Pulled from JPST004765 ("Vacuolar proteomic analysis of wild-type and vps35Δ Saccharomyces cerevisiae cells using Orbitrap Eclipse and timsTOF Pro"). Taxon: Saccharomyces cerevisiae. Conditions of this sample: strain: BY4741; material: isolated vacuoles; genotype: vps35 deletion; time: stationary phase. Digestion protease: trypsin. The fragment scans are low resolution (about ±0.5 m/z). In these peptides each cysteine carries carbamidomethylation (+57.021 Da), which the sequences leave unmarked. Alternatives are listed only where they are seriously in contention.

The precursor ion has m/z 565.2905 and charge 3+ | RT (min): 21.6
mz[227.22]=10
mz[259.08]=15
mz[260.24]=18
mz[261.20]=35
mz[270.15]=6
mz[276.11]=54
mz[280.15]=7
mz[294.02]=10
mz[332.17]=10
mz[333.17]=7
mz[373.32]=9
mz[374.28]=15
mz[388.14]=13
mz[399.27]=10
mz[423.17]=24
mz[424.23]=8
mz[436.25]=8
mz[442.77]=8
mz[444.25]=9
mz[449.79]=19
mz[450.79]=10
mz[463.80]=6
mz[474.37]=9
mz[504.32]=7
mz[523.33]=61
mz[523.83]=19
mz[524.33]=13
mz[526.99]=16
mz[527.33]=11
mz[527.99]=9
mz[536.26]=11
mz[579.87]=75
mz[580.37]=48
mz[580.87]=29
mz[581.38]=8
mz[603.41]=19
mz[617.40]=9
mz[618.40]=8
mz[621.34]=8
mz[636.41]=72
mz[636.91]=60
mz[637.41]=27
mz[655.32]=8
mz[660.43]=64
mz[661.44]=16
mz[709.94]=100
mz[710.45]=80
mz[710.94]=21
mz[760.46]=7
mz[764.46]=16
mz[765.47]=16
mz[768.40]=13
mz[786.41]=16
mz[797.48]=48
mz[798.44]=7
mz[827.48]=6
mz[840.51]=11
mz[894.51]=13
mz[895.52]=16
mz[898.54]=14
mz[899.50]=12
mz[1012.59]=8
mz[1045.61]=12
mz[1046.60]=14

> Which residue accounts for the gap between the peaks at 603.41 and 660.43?
That is a gap of 57.02, so it matches glycine (G) (residue mass 57.02).

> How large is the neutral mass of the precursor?
1692.850 Da = 3 × (m/z − 1.00728).

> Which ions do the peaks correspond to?
260.24 = y2 +LK | 373.32 = y3 +L | 474.37 = y4 +T | 603.41 = y5 +E | 660.43 = y6 +G | 797.48 = y7 +H | 399.27 = y7++ | 898.54 = y8 +T | 1045.61 = y9 +F | 523.33 = y9++ | 579.87 = y10++ +I | 636.41 = y11++ +I | 709.94 = y12++ +F | 527.33 = y13+++ +C | 276.11 = b2 +DC | 423.17 = b3 +F | 536.26 = b4 +I | 621.34 = a5 | 768.40 = a6 | 424.23 = b3 isotope | 798.44 = y7 isotope

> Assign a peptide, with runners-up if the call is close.
DCFIIFTHGETLLK [secure]

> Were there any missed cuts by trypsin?
None.

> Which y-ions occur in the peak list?
y2, y3, y4, y5, y6, y7, y8, y9, y10, y11, y12 and y13.

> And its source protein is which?
V-type proton ATPase subunit a, Golgi isoform (STV1, P37296), residues 285 to 298.

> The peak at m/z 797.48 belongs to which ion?
The peak at m/z 797.48 comes from y7, that is, the last 7 residues (HGETLLK), charge 1+.